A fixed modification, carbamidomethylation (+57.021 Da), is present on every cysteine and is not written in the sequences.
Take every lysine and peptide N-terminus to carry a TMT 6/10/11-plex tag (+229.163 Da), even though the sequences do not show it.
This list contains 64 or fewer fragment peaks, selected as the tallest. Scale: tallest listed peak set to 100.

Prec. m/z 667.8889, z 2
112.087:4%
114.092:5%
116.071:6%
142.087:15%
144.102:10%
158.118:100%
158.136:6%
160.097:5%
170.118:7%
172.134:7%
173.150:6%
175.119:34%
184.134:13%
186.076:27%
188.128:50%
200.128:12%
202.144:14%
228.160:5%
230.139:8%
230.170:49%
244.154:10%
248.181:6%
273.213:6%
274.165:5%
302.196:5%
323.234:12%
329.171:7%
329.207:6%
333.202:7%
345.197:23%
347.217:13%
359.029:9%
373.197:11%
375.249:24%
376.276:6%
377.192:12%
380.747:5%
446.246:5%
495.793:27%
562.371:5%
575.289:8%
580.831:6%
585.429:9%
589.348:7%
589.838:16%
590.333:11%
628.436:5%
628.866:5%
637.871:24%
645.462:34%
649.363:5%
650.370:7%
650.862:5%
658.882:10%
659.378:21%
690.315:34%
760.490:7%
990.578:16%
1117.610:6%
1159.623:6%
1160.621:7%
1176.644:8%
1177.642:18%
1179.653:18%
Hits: {"DTEDKLR": "strong, 95%"}
Modifications: only the fixed ones; Calculated mass: 1333.7607 Da; Mass error: +1.9 ppm; Share of listed intensity explained: 33%; Bonds covered: 5 of 6; Protein: E3 ubiquitin-protein ligase RNF123 (Rnf123, Q5XPI3); Organism: Mus musculus
What each peak is:
  112.087 imm(R-NH3)
  175.119 y1
  230.170 whole tag
  345.197 b1
  380.747 y4^2
  446.246 b2
  495.793 y6^2
  575.289 b3
  580.831 b6^2
  628.436 y3-NH3
  645.462 y3
  658.882 precursor-H2O^2
  659.378 precursor-NH3^2
  690.315 b4
  760.490 y4
  990.578 y6

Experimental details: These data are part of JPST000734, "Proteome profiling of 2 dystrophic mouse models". The sample was sourced from Mus musculus. Sample conditions: strain: C57BL/6 background; material: tibialis anterior muscle; health: mixed: healthy and Duchenne muscular dystrophy models; time: 80 weeks of age; multiplexed genotypes: wild type, mdx, mdx52 (3 mice each); fraction: IEF fraction 48. The protein sample was treated with trypsin for digestion. Setup: Q Exactive, HCD.